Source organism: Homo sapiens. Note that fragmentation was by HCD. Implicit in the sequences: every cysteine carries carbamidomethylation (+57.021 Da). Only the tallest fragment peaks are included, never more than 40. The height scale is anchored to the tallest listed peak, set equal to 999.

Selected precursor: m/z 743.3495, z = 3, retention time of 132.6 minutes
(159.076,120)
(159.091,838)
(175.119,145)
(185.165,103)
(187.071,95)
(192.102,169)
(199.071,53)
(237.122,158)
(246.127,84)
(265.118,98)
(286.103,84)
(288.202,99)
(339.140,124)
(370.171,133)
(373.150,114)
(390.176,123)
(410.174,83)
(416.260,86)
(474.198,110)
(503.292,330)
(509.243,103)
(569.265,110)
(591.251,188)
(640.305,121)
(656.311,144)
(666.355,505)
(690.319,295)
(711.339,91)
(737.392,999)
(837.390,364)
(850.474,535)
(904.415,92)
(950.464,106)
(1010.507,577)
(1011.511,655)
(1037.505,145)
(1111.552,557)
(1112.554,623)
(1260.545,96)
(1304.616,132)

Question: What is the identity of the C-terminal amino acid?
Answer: Arginine (R)

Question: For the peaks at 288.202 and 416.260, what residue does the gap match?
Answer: Between the peaks lies a gap of 128.058, matching glutamine (Q), for which the residue mass is 128.059.

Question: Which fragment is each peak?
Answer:
175.119 → y1 +R
288.202 → y2 +L
416.260 → y3 +Q
503.292 → y4 +S
666.355 → y5 +Y
737.392 → y6 +A
850.474 → y7 +I
1010.507 → y8 +C
1111.552 → y9 +T
159.076 → internal-GE-CO
187.071 → internal-GE
373.150 → internal-GEW
474.198 → internal-GEWT
159.091 → imm. W
1011.511 → y8 13C
1112.554 → y9 13C

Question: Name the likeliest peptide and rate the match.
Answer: TCVGNGRGEWTCIAYSQLR (prob. 99%)

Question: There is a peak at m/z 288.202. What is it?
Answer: For m/z 288.202, the assignment is y2: the last 2 residues (LR), charge 1+.